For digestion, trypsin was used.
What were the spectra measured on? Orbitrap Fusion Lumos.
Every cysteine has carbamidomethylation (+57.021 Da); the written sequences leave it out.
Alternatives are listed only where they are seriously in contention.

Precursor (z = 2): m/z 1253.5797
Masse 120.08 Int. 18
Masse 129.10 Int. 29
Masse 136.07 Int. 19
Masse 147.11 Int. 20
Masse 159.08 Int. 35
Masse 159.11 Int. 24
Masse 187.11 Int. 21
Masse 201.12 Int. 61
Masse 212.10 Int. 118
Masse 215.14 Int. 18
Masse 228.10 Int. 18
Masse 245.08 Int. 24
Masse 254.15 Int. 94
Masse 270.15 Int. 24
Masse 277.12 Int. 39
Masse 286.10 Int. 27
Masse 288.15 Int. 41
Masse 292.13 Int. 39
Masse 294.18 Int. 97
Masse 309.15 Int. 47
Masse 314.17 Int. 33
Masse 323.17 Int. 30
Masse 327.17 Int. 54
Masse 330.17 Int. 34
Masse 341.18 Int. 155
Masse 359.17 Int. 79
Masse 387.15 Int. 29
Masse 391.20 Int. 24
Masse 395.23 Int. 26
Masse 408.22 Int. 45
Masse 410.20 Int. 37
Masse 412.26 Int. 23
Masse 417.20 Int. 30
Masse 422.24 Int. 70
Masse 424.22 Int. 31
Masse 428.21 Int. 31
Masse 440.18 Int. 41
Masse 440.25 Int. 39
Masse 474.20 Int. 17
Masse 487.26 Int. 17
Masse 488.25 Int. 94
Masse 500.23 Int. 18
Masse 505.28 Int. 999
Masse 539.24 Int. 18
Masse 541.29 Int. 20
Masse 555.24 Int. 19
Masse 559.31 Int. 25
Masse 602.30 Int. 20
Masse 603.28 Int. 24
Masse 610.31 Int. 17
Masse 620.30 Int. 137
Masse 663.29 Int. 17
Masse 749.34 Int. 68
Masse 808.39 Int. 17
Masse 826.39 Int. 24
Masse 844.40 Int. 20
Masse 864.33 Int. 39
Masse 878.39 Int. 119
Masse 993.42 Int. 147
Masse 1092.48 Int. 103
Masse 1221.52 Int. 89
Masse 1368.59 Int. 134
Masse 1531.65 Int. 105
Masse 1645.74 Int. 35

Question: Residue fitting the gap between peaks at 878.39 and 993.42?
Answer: Gap of 115.03 observed, consistent with residue mass 115.03 for aspartate (D).

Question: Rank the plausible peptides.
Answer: GTLSVTSSELYFEVDEEDPNFK
Confidence: confident

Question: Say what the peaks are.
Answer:
* 147.11 = y1
* 294.18 = y2
* 408.22 = y3
* 505.28 = y4
* 620.30 = y5
* 749.34 = y6
* 878.39 = y7
* 993.42 = y8
* 1092.48 = y9
* 1221.52 = y10
* 1368.59 = y11
* 1531.65 = y12
* 159.08 = b2
* 559.31 = b6
* 129.10 = y1-H2O
* 391.20 = y3-NH3
* 487.26 = y4-H2O
* 488.25 = y4-NH3
* 602.30 = y5-H2O
* 603.28 = y5-NH3
* 254.15 = b3-H2O
* 341.18 = b4-H2O
* 440.25 = b5-H2O
* 541.29 = b6-H2O
* 844.40 = b9-H2O
* 159.11 = internal SV-CO
* 187.11 = internal SV
* 201.12 = internal LS
* 212.10 = internal PN
* 215.14 = internal TL
* 245.08 = internal DE
* 270.15 = internal SVT-H2O
* 277.12 = internal FE
* 288.15 = internal SVT
* 330.17 = internal SEL
* 417.20 = internal SSEL
* 424.22 = internal LYF
* 440.18 = internal YFE
* 474.20 = internal DPNF
* 120.08 = immonium F
* 136.07 = immonium Y

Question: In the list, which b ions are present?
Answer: b2 and b6.

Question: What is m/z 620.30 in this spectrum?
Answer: At m/z 620.30: y5, corresponding to the last 5 residues (DPNFK), charge 1+.

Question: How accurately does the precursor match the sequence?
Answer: The m/z should be 1253.5790 in theory, so the error is +0.5 ppm.